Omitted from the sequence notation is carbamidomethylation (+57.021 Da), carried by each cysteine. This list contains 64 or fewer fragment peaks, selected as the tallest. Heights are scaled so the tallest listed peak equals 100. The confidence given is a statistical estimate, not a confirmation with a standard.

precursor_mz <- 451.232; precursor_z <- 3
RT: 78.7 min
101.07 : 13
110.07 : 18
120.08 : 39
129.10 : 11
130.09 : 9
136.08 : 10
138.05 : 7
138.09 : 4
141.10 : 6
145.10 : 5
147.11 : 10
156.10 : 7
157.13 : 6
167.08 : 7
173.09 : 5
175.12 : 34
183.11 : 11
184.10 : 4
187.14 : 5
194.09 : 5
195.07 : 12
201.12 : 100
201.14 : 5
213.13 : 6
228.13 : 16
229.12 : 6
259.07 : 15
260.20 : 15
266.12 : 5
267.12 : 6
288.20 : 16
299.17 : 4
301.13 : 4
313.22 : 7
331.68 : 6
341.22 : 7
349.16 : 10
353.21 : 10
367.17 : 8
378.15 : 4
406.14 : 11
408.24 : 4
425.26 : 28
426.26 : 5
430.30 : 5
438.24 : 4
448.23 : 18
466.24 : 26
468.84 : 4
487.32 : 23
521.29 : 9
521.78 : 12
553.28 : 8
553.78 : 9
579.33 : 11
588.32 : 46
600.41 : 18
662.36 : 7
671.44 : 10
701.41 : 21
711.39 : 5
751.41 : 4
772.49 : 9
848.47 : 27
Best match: DLQM[Oxidation]FLYHLR (confident)
Mods: oxidation on M4
Elemental formula: C62H94N16O16S
Theoretical neutral mass: 1350.6754 Da
Intensity explained: 47%
Cleavages seen: 7 of 9
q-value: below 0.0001
From protein: Solute carrier family 12 member 7 (SLC12A7, Q9Y666)
Precursor neutral mass: 1350.674 Da
Residues the ladder does not order: D1-L2, Q3-M4
Identified fragments:
101.07 immonium Q
110.07 immonium H
120.08 immonium F
136.08 immonium Y
175.12 y(1)
201.12 a(2)
213.13 y(3)^2
229.12 b(2)
288.20 y(2)
301.13 internal YH
408.24 y(3)-NH3
425.26 y(3)
553.78 y(8)-NH3^2
588.32 y(4)
701.41 y(5)
848.47 y(6)
Further peaks fit a co-eluting peptide: HGATVLTALGGILK, 3+, precursor 450.94. Ions: y(1) 147.11, y(2) 260.20, b(3) 266.12, b(4) 367.17, y(4) 430.30, b(5) 466.24, y(5) 487.32, b(6) 579.33, y(6) 600.41, y(7) 671.44, b(8) 751.41, y(8) 772.49

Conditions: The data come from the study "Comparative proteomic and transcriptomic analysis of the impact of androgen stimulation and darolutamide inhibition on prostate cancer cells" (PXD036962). Organism: Homo sapiens. Experimental condition: strain: VCaP; material: prostate cancer cell line. The digestion used trypsin. Setup: Q Exactive Plus, HCD.